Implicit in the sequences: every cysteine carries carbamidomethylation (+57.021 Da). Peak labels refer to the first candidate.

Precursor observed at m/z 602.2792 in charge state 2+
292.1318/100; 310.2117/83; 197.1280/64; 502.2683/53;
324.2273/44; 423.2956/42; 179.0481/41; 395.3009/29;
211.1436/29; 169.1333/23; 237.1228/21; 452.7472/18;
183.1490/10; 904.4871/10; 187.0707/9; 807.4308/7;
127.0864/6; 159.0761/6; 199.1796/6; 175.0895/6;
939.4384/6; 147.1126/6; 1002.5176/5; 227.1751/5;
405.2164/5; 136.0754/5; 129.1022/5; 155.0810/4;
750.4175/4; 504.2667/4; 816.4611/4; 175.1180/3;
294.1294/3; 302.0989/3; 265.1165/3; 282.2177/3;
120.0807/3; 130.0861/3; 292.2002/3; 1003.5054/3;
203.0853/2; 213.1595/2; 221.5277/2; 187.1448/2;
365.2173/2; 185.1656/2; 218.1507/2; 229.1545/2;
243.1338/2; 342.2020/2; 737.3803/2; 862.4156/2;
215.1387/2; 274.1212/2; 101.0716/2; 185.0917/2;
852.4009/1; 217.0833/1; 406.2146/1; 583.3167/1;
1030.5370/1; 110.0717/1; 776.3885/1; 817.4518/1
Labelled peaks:
ion	m/z
y1 +K	147.1126
y2 +A	218.1507
y3 +F	365.2173
y7	737.3803
y8 +D	852.4009
y9 +S	939.4384
b2 +TY	265.1165
y1-H2O	129.1022
y1-NH3	130.0861
a2	237.1228
Imm-F	120.0807
Imm-Y	136.0754
Peptide call: TYSDGDSIFAK
ID confidence: 0.75

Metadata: The material is from Arabidopsis thaliana. Experimental condition: material: anthers; time: flower stage 12-15; genotype: wild type; extract: anti-FLAG immunoprecipitation. Digestion: trypsin. The peptide ions were fragmented by HCD; the mass spectrometer was LTQ.